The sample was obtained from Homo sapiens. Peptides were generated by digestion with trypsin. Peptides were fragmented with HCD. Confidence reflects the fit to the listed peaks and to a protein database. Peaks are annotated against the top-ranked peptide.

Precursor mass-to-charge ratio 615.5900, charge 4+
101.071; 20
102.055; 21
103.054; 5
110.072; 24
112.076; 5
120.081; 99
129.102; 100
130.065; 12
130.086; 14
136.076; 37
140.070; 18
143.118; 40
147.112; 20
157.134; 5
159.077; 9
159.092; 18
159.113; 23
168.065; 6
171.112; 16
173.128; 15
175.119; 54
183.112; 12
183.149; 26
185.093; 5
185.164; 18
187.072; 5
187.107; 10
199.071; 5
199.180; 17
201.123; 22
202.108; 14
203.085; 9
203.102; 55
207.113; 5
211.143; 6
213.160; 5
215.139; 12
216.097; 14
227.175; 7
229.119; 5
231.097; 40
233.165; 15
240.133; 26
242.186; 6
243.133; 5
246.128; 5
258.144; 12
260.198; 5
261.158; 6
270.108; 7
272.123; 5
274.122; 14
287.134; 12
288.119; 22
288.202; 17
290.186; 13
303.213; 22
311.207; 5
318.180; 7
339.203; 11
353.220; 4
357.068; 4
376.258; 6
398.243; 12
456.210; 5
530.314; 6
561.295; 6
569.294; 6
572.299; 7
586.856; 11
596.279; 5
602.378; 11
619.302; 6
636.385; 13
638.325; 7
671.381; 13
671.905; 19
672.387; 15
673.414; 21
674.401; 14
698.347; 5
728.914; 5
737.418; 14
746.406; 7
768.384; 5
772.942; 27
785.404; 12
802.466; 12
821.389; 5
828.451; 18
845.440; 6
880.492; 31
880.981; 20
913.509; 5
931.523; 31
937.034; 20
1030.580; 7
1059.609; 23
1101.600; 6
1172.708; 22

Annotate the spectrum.
101.071	imm(Q)
102.055	imm(E)
175.119	y1
203.102	a2
231.097	b2
240.133	int. GLS-H2O
258.144	int. GLS
270.108	b3-H2O
274.122	int. AMA
287.134	int. SQA
288.119	b3
303.213	y2
530.314	y8^2
561.295	y4
569.294	b6-H2O
586.856	y9^2
636.385	y10^2
671.905	y11^2
728.914	y12-NH3^2
737.418	y12^2
772.942	y13^2
802.466	y6
828.451	y14-NH3^2
880.492	y15^2
913.509	y7-H2O
931.523	y7
937.034	y16^2
1059.609	y8
1172.708	y9

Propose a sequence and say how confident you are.
TEGLSVLSQAMAVIKEKIEEKR, 90%

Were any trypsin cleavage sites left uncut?
3; cleavage was missed after K15, K17 and K21.

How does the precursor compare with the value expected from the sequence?
From the calculated m/z, 615.5939, an error of -6.3 ppm follows.

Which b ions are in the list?
b2 and b3.

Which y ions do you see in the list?
y1, y2, y4, y6, y7, y8, y9, y10, y11, y12, y13, y15 and y16.